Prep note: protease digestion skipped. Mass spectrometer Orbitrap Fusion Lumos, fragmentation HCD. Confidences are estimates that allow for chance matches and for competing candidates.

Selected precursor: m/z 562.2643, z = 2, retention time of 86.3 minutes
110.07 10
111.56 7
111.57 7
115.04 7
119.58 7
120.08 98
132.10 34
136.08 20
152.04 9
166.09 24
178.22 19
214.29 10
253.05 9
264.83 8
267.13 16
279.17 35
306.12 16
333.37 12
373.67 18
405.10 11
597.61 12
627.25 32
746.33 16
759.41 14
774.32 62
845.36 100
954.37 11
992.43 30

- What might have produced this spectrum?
    [-17.0265]-QYSQHFAFI (99%)

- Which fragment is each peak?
    845.36 b7
  120.08 immonium F
  774.32 b6
  279.17 y2
  132.10 y1
  627.25 b5
  992.43 b8
  136.08 immonium Y
  746.33 a6
  110.07 immonium H

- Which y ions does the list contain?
  y1 and y2.

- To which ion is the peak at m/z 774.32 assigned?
  You are looking at b6 at m/z 774.32, which corresponds to the first 6 residues (QYSQHF), charge 1+.